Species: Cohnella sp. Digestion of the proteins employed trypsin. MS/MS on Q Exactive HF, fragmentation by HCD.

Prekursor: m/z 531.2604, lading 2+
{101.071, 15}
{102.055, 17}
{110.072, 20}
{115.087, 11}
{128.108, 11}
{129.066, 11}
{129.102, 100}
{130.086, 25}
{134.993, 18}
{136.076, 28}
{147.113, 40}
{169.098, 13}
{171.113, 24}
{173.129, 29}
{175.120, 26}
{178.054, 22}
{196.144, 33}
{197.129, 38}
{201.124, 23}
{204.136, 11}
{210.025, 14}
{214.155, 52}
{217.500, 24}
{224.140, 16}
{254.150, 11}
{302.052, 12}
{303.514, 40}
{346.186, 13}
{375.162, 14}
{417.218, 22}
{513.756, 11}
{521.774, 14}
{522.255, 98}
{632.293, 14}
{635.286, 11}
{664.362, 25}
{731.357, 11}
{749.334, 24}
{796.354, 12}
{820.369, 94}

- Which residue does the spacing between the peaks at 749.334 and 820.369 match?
  The gap is 71.035, which matches alanine (A), residue mass 71.037.

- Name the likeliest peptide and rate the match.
  QIANW(diox)ANGR - 0.90

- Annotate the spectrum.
  522.255 (precursor-H2O^2) | 820.369 (y7) | 214.155 (a2) | 175.120 (y1) | 749.334 (y6) | 417.218 (y4) | 224.140 (b2-H2O) | 101.071 (a1) | 346.186 (y3) | 635.286 (y5)